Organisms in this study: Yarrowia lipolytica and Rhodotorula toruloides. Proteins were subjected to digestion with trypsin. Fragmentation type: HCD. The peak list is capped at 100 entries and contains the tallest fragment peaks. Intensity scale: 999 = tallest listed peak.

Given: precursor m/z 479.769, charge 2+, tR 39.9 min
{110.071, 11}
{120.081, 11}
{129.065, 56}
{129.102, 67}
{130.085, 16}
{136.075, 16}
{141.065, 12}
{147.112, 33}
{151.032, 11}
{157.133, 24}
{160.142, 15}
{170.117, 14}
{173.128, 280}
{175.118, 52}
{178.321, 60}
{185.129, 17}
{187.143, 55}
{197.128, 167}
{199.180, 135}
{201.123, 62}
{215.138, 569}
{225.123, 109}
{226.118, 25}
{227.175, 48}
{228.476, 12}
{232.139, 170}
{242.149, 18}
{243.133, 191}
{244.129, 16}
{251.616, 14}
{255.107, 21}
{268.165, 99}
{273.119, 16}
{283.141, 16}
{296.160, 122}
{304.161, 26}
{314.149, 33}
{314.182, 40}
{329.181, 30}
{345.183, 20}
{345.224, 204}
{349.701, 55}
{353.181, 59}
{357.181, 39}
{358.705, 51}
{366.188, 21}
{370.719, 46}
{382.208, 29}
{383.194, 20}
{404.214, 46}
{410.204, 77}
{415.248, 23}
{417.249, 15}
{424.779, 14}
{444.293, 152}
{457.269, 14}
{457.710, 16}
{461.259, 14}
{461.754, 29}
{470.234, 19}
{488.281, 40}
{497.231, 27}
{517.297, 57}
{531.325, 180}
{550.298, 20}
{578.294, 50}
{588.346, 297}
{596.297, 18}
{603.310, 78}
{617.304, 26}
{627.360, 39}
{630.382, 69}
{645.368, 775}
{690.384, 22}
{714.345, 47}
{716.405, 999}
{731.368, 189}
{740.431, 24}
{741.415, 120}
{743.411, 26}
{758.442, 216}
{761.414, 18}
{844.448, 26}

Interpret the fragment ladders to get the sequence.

The precursor appears at m/z 479.769 with charge 2+; its neutral mass is 957.523 Da.

We read the y series from the C-terminus, starting from water plus a proton (19.018):
y1 175.118: +156.100 = R
y2 232.139: +57.021 = G
y3 345.224: +113.085 = L/I
y4 444.293: +99.069 = V
y5 531.325: +87.032 = S
y6 588.346: +57.021 = G
y7 645.368: +57.022 = G
y8 716.405: +71.037 = A
Remainder from the last y ion to MH+: 242.13 = a gap consistent with E + L/I, or K + N

Sequence with mass gaps: [242.13]AGGSVLGR. I and L are not distinguished.

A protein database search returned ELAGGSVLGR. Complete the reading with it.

242.13: EL, 242.127 by calculation
The peptide's calculated mass is 957.524 Da.

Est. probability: 0.99
Peak labels: 175.118: y1+ | 232.139: y2+ | 345.224: y3+ | 444.293: y4+ | 531.325: y5+ | 588.346: y6+ | 645.368: y7+ | 716.405: y8+ | 358.705: y8++ | 415.248: y9++ | 243.133: b2+ | 627.360: y7-H2O+ | 314.182: y7-H2O++ | 349.701: y8-H2O++ | 225.123: b2-H2O+ | 296.160: b3-H2O+ | 353.181: b4-H2O+ | 410.204: b5-H2O+ | 497.231: b6-H2O+ | 596.297: b7-H2O+ | 215.138: a2+ | 129.065: int AG | 157.133: int LA-CO | 185.129: int LA | 226.118: int GSV-H2O | 242.149: int LAG | 244.129: int GSV | 273.119: int AGGS